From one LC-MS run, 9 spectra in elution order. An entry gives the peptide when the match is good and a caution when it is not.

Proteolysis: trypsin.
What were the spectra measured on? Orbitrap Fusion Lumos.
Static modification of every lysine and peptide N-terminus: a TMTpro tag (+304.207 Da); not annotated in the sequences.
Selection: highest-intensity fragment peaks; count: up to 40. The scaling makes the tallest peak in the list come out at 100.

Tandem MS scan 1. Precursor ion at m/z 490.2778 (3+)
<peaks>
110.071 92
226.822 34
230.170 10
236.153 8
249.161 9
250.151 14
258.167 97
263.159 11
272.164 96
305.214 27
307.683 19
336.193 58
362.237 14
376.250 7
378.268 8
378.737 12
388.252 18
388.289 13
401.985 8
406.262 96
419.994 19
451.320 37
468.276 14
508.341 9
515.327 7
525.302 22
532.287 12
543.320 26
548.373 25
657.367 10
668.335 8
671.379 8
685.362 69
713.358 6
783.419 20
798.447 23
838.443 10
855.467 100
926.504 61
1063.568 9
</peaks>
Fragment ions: imm H at 110.071; b2-H2O++ at 263.159; b2++ at 272.164; intact tag at 305.214; b3++ at 307.683; b4++ at 336.193; a1 at 378.268; b1 at 406.262; a2 at 515.327; y10++ at 532.287; b2 at 543.320; y6-NH3 at 668.335; b4 at 671.379; y6 at 685.362; y7 at 798.447; y8-NH3 at 838.443; y8 at 855.467; y9 at 926.504; y10 at 1063.568
Likeliest peptide: THAGIEQAIS[-18.0106]R 55%; or THAGIE[-18.0106]QAISR 30%
Same sequence; the site is what is uncertain.

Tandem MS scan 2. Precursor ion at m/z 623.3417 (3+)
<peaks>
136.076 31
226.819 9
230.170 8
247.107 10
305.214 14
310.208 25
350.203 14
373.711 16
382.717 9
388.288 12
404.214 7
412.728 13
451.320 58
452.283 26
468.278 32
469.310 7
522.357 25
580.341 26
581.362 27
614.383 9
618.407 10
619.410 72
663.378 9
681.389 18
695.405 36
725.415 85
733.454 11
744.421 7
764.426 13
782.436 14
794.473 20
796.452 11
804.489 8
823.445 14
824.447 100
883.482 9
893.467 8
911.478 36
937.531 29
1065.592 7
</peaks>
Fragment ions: imm Y at 136.076; intact tag at 305.214; y1 at 451.320; b1 at 452.283; b2 at 580.341; y2 at 614.383; b3-H2O at 663.378; b3 at 681.389; b4-H2O at 764.426; b4 at 782.436; y4 at 794.473; a5 at 883.482; b5-H2O at 893.467; b5 at 911.478
Likeliest peptide: FQTTEYPT[-18.0106]YK 85%
Modifications: dehydration on T8
Error: +1.1 ppm

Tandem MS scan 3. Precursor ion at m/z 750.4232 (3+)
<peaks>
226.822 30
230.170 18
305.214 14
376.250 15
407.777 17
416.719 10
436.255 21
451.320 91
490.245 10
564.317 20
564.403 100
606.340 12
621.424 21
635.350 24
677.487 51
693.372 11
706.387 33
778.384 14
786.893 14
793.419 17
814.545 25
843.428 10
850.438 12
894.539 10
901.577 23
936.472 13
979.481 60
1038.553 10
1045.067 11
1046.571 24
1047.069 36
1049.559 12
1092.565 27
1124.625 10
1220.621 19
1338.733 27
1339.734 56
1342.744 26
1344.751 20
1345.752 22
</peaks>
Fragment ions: intact tag at 305.214; y4++ at 407.777; b1 at 436.255; y1 at 451.320; b2 at 564.317; y2 at 564.403; b3 at 635.350; y3 at 677.487; b4 at 706.387; b12-NH3++ at 778.384; b12++ at 786.893; b5 at 793.419; y4 at 814.545; b13++ at 843.428; b6 at 850.438; y5 at 901.577; b7 at 979.481; b8 at 1092.565; b9 at 1220.621
Likeliest peptide: MQAASGQ[+0.9840]LQQSHLLK 99%
Modifications: deamidation on Q7
Error: -0.8 ppm

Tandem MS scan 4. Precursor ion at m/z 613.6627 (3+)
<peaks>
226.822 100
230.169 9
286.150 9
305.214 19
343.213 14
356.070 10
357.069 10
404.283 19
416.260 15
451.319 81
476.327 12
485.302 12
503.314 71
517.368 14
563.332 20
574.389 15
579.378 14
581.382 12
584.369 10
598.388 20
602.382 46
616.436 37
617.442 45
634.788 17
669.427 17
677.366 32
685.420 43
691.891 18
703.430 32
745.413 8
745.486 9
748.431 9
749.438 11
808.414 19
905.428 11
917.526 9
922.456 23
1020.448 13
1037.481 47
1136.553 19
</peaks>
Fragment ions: y2-NH3 at 286.150; intact tag at 305.214; y3 at 416.260; b2-H2O at 485.302; b2 at 503.314; y4 at 563.332; a3 at 574.389; b3-H2O at 584.369; b3 at 602.382; y5 at 677.366; b4-H2O at 685.420; b4 at 703.430; y6 at 808.414; y7-NH3 at 905.428; b6 at 917.526; y7 at 922.456; y8-NH3 at 1020.448; y8 at 1037.481; y9 at 1136.553
Likeliest peptide: PTVTVDNMNFIQR 99%
Modifications: only the fixed ones
Error: -1.0 ppm
From protein: Adventurous gliding motility protein R (aglR, Q6MPL4)
Residues: 3-15
Organism: Bdellovibrio bacteriovorus

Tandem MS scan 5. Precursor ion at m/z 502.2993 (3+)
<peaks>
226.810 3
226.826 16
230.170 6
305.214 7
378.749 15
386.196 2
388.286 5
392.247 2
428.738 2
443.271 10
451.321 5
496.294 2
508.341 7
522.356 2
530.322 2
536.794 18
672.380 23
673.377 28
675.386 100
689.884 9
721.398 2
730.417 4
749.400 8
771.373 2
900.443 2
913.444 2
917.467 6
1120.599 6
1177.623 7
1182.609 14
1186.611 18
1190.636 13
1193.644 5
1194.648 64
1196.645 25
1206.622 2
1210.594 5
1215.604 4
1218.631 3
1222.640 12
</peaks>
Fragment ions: -
Likeliest peptide: not identified

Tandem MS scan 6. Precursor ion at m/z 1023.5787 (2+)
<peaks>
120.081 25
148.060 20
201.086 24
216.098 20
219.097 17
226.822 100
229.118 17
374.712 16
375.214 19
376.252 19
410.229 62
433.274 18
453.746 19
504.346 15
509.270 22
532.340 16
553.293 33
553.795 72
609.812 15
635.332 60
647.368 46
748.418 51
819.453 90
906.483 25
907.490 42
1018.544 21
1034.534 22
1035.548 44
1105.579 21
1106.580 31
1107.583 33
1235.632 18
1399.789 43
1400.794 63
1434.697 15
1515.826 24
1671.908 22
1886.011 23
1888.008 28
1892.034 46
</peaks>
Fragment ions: b1 at 376.252; b2 at 433.274; a3 at 504.346; b3 at 532.340; b4 at 647.368; b9 at 1018.544; y15 at 1399.789; y15 isotope at 1400.794
Likeliest peptide: AGVN[+0.9840]GGSGIALTGSPITLR 90%
Modifications: deamidation on N4
Error: -0.6 ppm

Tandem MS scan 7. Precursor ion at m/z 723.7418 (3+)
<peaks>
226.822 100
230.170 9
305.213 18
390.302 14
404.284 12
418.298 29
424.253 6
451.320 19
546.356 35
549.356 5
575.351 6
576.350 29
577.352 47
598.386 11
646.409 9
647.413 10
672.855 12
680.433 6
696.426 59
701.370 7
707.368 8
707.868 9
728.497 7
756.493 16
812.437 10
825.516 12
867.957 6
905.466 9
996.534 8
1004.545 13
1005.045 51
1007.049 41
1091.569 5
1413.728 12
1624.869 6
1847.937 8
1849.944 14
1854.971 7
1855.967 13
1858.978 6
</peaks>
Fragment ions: intact tag at 305.213; a1 at 390.302; b1 at 418.298; y1 at 451.320; b2 at 546.356; y2 at 598.386; y3-NH3 at 680.433; y10++ at 707.368; y10++ isotope at 707.868; a4 at 728.497; b4 at 756.493; y12++ at 812.437; y5 at 825.516; y13-NH3++ at 867.957; y7 at 1091.569; y10 at 1413.728
Likeliest peptide: IQPLPPQEDGAVFK and a sodium ion in place of a proton (+21.982 Da), position not fixed by the fragments 90%
From protein: Elongation factor G 2 (fusA2, Q6MP77)
Residues: 513-526
Organism: Bdellovibrio bacteriovorus

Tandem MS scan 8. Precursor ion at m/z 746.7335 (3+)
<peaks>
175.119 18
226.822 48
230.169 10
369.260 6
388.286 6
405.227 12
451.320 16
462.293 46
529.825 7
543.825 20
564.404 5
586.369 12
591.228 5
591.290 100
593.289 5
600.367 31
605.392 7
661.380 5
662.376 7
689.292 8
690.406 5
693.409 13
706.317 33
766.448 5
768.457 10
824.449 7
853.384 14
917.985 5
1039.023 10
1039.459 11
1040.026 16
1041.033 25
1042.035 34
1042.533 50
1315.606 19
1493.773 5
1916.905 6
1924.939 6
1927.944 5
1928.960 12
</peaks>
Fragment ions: y1 at 175.119; b1++ at 369.260; y3 at 405.227; b3++ at 462.293; b4++ at 543.825; y5 at 591.290; b5++ at 600.367; y6-NH3 at 689.292; b6++ at 693.409; y6 at 706.317; b8++ at 824.449; y7 at 853.384; y8 at 1039.459; y10 at 1315.606
Likeliest peptide: KADYIWFN[+0.9840]GEMVR 99%
Modifications: deamidation on N8
Error: -0.6 ppm

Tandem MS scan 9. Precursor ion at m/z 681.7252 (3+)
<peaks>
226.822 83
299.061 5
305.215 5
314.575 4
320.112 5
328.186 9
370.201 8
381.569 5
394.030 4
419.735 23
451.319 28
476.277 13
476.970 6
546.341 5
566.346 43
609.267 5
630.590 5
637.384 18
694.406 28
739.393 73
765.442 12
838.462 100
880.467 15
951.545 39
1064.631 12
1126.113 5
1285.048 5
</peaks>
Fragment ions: intact tag at 305.215; int DVI at 328.186; y1 at 451.319; y2 at 566.346; y3 at 637.384; y4 at 694.406; b4 at 739.393; y5 at 765.442; b5 at 838.462; y6 at 880.467; b6 at 951.545; b7 at 1064.631
Likeliest peptide: TAFDVILVDAGAN[+0.9840]K 99%
Modifications: deamidation on N13
Error: -0.4 ppm
From protein: Large ribosomal subunit protein bL12 (rplL, Q6MJ06)
Residues: 54-67
Organism: Bdellovibrio bacteriovorus